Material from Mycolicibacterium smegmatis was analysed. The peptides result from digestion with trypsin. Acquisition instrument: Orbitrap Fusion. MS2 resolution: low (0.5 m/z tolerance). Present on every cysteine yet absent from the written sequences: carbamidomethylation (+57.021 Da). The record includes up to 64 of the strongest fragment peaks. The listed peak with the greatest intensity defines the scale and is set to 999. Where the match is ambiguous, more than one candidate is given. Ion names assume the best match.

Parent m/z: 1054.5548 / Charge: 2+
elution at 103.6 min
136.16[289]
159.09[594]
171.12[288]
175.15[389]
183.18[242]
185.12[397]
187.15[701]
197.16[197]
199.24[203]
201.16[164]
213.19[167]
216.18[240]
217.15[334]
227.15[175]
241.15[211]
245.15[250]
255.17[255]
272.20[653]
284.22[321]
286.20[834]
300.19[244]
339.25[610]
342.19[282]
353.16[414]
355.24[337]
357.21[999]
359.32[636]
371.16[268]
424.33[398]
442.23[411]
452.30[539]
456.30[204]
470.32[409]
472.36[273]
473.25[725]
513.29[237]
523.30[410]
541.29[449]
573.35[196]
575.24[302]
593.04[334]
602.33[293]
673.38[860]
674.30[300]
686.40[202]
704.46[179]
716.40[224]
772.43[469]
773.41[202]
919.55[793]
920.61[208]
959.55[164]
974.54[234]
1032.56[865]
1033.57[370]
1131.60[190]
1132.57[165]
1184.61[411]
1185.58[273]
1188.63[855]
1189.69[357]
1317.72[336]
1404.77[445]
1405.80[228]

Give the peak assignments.
136.16: imm(Y)
159.09: a(2)
175.15: y(1)
187.15: b(2)
245.15: y(2)-NH3
286.20: b(3)
339.25: b(4)-H2O
342.19: y(3)-NH3
357.21: b(4)
359.32: y(3)
452.30: b(5)-H2O
456.30: y(4)-NH3
470.32: b(5)
473.25: y(4)
513.29: a(6)
523.30: b(6)-H2O
541.29: b(6)
602.33: y(5)
673.38: y(6)
674.30: y(6) 13C
686.40: b(7)-H2O
704.46: b(7)
772.43: y(7)
919.55: y(8)
959.55: b(10)-H2O
1032.56: y(9)
1033.57: y(9) 13C
1131.60: y(10)
1132.57: y(10) 13C
1188.63: y(11)
1317.72: y(12)
1404.77: y(13)
1405.80: y(13) 13C

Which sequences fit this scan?
SVVALAYSEGVLFVAENPSR
Certainty: 99%
Competing matches: none

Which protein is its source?
Proteasome subunit alpha (prcA, A0QZ46), residues 29 to 48.

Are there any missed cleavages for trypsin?
No missed sites.

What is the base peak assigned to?
That peak, m/z 357.21, is b(4): the first 4 residues (SVVA), charge 1+.

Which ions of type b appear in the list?
b2, b3, b4, b5, b6 and b7.